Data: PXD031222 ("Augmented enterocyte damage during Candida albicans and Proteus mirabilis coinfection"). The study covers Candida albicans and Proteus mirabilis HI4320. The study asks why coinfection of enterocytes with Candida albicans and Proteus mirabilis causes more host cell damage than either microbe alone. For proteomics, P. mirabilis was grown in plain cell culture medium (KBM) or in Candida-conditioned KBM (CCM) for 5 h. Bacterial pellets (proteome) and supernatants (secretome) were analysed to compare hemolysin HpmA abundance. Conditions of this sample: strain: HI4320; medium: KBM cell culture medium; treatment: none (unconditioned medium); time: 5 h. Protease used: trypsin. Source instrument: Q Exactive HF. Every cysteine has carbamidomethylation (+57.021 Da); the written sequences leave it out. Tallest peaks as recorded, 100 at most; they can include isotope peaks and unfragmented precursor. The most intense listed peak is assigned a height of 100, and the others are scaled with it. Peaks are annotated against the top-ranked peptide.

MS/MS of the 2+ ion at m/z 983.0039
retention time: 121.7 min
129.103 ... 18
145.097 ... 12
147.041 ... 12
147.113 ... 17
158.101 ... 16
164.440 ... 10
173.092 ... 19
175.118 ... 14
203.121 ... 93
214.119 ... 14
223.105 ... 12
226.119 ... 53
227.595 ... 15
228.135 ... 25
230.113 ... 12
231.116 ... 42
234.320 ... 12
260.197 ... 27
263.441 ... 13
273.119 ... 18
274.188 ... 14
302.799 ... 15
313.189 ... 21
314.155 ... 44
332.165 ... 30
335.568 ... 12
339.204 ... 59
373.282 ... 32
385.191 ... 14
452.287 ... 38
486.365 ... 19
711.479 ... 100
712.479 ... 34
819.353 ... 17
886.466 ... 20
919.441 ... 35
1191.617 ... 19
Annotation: 147.11: y1+, 260.20: y2+, 373.28: y3+, 486.37: y4+, 711.48: y6+, 1191.62: y10+, 231.12: b2+, 332.17: b3+, 129.10: y1-H2O+, 314.16: b3-H2O+, 385.19: b4-H2O+, 203.12: a2+, 145.10: int(TA-CO), 173.09: int(TA), 214.12: int(NV), 226.12: int(PQ), 230.11: int(ATG), 273.12: int(TGN), 339.20: int(PQI), 452.29: int(PQII), 712.48: y6+ 13C
Likeliest peptide: MVTATGNVSYDDPQIILK (prob. 0.90)
Molecular formula: C86H141N21O29S; Calculated monoisotopic mass: 1963.9925 Da; Precursor error: +0.4 ppm; Cleavages seen: 8 of 17; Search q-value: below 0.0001; Species: Proteus mirabilis; Precursor neutral mass: 1963.993 Da; Stretches of unproven order: M1-V2, A4-V8, S9-D12, P13-Q14